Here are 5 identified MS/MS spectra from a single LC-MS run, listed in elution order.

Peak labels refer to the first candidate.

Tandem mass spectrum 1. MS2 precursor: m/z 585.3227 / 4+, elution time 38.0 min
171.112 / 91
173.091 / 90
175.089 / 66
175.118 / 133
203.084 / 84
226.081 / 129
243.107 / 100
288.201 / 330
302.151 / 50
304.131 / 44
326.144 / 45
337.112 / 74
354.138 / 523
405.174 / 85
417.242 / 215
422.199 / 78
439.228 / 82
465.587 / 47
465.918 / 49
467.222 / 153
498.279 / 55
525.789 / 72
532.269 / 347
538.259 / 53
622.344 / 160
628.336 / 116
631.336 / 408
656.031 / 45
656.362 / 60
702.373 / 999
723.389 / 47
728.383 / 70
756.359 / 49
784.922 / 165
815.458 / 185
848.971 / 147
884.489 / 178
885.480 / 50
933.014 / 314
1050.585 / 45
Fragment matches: {"175.12": "y1", "288.20": "y2", "417.24": "y3", "532.27": "y4", "631.34": "y5", "702.37": "y6", "815.46": "y7", "728.38": "y12^2", "784.92": "y13^2", "848.97": "y14^2", "884.49": "y15^2", "933.01": "y16^2", "622.34": "y16^3", "656.03": "y17^3", "723.39": "y19^3", "171.11": "b2", "302.15": "b3", "465.92": "b13^3", "173.09": "AT internal", "175.09": "MA-28 internal", "203.08": "MA internal", "243.11": "QN internal", "304.13": "MAT internal", "656.36": "y17^3+i"}
Shortlist: {"GLMATPAKLNRQNQIAVDEIR": "99%"}
Modified residues: none; Matched intensity: 73%; Protein match: Myeloperoxidase (MPO, P05164); Location: 549-569; Precursor neutral mass: 2337.262 Da

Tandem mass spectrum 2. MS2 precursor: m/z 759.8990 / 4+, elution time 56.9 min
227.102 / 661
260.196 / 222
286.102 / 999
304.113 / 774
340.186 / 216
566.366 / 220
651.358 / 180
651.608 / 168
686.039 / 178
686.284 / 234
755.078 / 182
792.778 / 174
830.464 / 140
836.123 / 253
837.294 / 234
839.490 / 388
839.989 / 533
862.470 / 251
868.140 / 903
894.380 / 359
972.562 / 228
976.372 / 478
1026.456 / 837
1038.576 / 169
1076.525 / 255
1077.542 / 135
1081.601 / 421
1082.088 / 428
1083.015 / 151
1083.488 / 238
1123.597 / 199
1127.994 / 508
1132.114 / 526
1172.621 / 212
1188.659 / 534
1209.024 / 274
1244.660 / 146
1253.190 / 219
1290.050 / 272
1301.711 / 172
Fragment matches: {"260.20": "y2", "1081.60": "y9", "972.56": "y16^2", "1132.11": "y19^2", "755.08": "y19^3", "1188.66": "y20^2", "792.78": "y20^3", "1253.19": "y21^2", "1301.71": "y22^2", "868.14": "y22^3", "304.11": "b3", "1123.60": "y19-17^2", "1244.66": "y21-17^2", "286.10": "b3-18", "227.10": "PE internal", "340.19": "PEL internal"}
Shortlist: {"SSEMPELTSMHTLLLREHNRLATELK": "90%"}
Modified residues: none; Matched intensity: 48%; Protein match: Myeloperoxidase (MPO, P05164); Location: 406-431; Precursor neutral mass: 3035.567 Da

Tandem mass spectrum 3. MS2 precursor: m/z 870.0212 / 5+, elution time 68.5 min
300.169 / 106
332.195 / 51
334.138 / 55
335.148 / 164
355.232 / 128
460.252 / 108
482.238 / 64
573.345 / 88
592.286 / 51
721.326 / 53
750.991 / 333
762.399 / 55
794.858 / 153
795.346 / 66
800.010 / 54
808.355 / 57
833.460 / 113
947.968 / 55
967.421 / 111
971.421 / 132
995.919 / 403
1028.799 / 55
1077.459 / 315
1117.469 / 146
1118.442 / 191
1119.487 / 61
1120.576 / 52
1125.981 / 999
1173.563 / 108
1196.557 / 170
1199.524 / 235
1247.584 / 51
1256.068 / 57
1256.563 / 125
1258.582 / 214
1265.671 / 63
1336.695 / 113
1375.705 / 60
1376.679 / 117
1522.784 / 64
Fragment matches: {"335.15": "y2", "592.29": "y4", "721.33": "y5", "808.36": "y6", "971.42": "y7", "794.86": "y13^2", "967.42": "y16^2", "995.92": "y17^2", "1077.46": "y18^2", "1125.98": "y19^2", "750.99": "y19^3", "1199.52": "y20^2", "800.01": "y20^3", "1256.07": "y21^2", "332.20": "b3", "460.25": "b4", "573.35": "b5", "1117.47": "y19-17^2", "300.17": "LW internal", "334.14": "AFD internal", "355.23": "IQL internal", "1256.56": "y21^2+i"}
Shortlist: {"AFIQLWAFDAVKGKC[+57.0215]VLFPYGGC[+57.0215]QGNGNKFYSEKEC[+57.0215]R via the M+1 peak": "90%"}
Modified residues: carbamidomethylation on C15, carbamidomethylation on C23 and carbamidomethylation on C36; Matched intensity: 70%; Protein match: Protein AMBP (AMBP, P02760); Location: 298-334; Precursor neutral mass: 4345.070 Da (M+1 peak)

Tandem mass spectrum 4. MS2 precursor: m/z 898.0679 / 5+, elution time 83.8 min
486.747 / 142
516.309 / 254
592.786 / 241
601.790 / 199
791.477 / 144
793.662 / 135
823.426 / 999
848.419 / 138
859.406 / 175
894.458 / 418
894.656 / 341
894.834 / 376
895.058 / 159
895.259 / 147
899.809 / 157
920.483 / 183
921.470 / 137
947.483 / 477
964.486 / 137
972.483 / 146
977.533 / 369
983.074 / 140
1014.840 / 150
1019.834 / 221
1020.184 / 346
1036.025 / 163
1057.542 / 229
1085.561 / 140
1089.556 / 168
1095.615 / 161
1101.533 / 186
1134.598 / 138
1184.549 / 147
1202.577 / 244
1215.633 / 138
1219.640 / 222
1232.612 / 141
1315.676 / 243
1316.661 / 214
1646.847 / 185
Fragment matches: {"516.31": "y4", "791.48": "y6", "977.53": "y8", "1219.64": "y10", "823.43": "y14^2", "920.48": "y16^2", "1215.63": "y21^2", "1019.83": "y26^3", "1057.54": "y27^3", "859.41": "b7", "972.48": "b8", "486.75": "b8^2", "1101.53": "b9", "1202.58": "b10", "601.79": "b10^2", "1315.68": "b11", "964.49": "b16^2", "947.48": "b24^3", "1089.56": "b28^3", "1184.55": "b10-18", "592.79": "b10-18^2", "894.46": "prec-17^5", "894.66": "prec-17^5+i"}
Shortlist: {"MSQLERNIETIINTFHQYSVKLGHPDTLNQGEFKELVR via the M+1 peak": "90%"}
Modified residues: none; Matched intensity: 67%; Protein match: Protein S100-A9 (S100A9, P06702); Location: 5-42; Precursor neutral mass: 4485.303 Da (M+1 peak)

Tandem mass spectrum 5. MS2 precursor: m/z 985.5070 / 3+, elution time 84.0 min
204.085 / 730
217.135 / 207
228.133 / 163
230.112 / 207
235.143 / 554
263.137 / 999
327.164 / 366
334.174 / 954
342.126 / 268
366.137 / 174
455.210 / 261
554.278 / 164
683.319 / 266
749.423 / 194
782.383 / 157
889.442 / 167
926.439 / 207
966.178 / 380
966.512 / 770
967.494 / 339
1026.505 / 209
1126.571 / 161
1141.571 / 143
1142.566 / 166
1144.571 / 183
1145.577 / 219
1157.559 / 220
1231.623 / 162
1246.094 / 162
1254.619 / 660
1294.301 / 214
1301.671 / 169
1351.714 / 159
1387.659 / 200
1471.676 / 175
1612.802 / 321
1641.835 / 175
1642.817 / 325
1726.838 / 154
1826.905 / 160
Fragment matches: {"1026.51": "y9", "1157.56": "y10", "1387.66": "y12", "1612.80": "y14", "1726.84": "y15", "1141.57": "y20^2", "1254.62": "y22^2", "263.14": "b2", "334.17": "b3", "1246.09": "y22-17^2", "1301.67": "b23-18^2", "235.14": "a2", "342.13": "PED internal", "455.21": "LPED internal", "554.28": "PEDLV internal", "683.32": "PEDLVE internal"}
Shortlist: {"VYALPEDLVEVNPKMVMTVFAC[+57.0215]LMGK": "90%"}
Modified residues: carbamidomethylation on C22; Matched intensity: 48%; Protein match: Plastin-2 (LCP1, P13796); Location: 597-622; Precursor neutral mass: 2953.499 Da

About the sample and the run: The analysed material came from Homo sapiens. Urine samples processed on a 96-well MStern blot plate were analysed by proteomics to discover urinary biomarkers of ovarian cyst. Recorded for this sample: material: urine; method: MStern blot, Q Exactive, 75 min gradient, DDA. The digest was prepared with trypsin. Fragmented by HCD.